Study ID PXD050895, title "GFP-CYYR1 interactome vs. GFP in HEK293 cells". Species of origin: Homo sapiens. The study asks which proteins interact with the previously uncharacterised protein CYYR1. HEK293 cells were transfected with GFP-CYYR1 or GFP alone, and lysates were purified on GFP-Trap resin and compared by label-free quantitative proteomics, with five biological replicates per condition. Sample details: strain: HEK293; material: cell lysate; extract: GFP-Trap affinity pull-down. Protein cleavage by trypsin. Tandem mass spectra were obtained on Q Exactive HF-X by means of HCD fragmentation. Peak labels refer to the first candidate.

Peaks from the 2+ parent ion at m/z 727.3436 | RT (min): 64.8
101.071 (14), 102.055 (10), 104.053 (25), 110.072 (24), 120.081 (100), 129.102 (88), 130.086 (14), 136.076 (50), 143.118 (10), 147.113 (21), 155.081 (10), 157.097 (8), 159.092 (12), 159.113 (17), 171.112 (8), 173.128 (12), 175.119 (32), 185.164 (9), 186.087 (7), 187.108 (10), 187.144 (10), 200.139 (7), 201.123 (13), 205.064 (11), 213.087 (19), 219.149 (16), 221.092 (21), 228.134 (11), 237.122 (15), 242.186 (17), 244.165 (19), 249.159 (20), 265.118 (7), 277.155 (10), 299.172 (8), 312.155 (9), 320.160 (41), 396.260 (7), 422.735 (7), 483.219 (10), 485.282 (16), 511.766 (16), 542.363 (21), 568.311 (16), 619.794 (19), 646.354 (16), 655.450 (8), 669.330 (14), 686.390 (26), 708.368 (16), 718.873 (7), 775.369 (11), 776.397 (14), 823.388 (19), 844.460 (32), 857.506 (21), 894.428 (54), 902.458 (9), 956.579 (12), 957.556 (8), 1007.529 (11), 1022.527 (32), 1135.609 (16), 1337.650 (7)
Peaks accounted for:
147.113: y(1) +K
244.165: y(2) +P
686.390: y(6)
205.064: b(2) +M[+15.9949]G
129.102: y(1)-H2O
130.086: y(1)-NH3
104.053: M immonium
120.081: F immonium
136.076: Y immonium
Proposed sequence: M[+15.9949]GPSYCLPPTFPK [highly likely]
PTMs: oxidation on M1
Calculated mass: 1452.6781 Da
Mass error: -3.8 ppm
Bonds covered: 4 of 12
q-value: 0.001
Source protein: Phosphoribosylformylglycinamidine synthase (PFAS, O15067)
Position in protein: 1039-1051
Taxon: Homo sapiens
Neutral mass: 1452.673 Da
Probably mixed in: SVEHAKPTAAMDVPDVGNMVSDLPGLKK, charge 4, m/z 727.37; its peaks: b(2) 187.108, y(5) 542.363, y(6) 655.450, y(8) 857.506, y(9) 956.579, b(13) 1337.650